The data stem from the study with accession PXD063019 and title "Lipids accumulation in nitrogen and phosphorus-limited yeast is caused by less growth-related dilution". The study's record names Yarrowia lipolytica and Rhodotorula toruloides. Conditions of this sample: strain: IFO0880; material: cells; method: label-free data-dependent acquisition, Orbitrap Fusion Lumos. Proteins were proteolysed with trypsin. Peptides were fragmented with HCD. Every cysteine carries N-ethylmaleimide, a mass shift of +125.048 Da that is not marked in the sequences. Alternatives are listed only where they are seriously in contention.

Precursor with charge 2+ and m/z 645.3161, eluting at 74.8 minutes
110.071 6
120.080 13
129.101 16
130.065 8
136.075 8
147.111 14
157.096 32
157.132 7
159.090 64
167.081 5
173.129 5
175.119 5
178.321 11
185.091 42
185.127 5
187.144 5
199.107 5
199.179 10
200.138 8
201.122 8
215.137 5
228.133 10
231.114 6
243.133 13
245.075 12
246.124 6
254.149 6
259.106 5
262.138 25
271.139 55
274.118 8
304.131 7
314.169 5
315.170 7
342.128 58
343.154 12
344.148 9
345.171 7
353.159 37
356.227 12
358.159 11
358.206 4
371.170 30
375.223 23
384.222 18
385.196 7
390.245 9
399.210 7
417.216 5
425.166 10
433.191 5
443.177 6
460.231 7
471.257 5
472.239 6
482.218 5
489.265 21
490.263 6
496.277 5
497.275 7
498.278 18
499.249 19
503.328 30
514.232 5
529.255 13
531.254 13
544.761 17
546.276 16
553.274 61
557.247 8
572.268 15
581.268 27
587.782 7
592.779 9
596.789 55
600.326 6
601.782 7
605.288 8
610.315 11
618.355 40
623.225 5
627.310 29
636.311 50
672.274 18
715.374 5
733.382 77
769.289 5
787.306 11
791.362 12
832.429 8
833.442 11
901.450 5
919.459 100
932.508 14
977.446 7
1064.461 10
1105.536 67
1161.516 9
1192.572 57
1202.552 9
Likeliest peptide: PSWWDDLSRK
Estimated probability: 0.99
PTMs: none
Monoisotopic mass: 1288.6200 Da
Explained intensity: 55%
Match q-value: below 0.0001
Order not shown by the fragments: S8-R9
Ions assigned:
- y(1)-H2O, 129.101
- y(1), 147.111
- a(2), 157.096
- immonium W, 159.090
- b(2)-H2O, 167.081
- internal LS-CO, 173.129
- b(2), 185.091
- internal LS, 201.122
- internal SW-CO, 246.124
- internal SW, 274.118
- b(3)-H2O, 353.159
- b(3), 371.170
- y(3), 390.245
- y(7)++, 460.231
- y(4), 503.328
- a(4), 529.255
- y(8)-NH3++, 544.761
- y(8)++, 553.274
- b(4), 557.247
- b(9)++, 572.268
- y(9)-H2O++, 587.782
- y(9)++, 596.789
- y(5), 618.355
- precursor-H2O++, 636.311
- b(5), 672.274
- y(6)-H2O, 715.374
- y(6), 733.382
- b(6)-H2O, 769.289
- b(6), 787.306
- y(7)-H2O, 901.450
- y(7), 919.459
- y(8), 1105.536
- y(9), 1192.572